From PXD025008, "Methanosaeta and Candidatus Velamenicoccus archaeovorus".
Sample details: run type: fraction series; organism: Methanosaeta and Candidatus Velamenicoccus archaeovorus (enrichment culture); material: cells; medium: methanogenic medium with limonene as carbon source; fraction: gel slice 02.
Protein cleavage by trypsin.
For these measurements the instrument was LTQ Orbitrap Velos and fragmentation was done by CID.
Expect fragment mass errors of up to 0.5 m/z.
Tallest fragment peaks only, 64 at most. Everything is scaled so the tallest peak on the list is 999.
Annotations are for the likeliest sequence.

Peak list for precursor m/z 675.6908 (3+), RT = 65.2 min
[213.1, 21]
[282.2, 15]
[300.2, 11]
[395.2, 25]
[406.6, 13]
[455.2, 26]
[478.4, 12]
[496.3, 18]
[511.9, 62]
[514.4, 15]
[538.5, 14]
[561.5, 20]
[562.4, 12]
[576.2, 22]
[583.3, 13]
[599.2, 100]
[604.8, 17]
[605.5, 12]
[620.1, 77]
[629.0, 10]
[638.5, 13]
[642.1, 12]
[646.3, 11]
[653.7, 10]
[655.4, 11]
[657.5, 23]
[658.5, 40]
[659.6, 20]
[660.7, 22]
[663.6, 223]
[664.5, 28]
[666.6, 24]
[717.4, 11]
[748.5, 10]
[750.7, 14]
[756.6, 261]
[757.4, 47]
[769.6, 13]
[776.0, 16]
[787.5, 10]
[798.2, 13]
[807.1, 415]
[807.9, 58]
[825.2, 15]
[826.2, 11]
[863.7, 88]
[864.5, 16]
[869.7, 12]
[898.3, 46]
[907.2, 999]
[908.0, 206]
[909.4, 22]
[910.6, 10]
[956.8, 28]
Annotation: [(909.4, "y(8)"), (455.2, "y(8)^2"), (511.9, "y(9)^2"), (620.1, "y(11)^2"), (663.6, "y(12)^2"), (756.6, "y(13)^2"), (807.1, "y(14)^2"), (863.7, "y(15)^2"), (907.2, "y(16)^2"), (956.8, "y(17)^2"), (213.1, "b(2)"), (657.5, "y(6)-H2O"), (658.5, "y(6)-NH3"), (395.2, "b(4)-H2O"), (659.6, "y(6)-NH3 13C"), (910.6, "y(8) 13C")]
Candidate: LVSITWSSELPHLMQGAR
Reliability: 0.99
Competing matches: none found
Precursor mass error: -0.4 ppm; Explained intensity: 72%; Precursor neutral mass: 2024.051 Da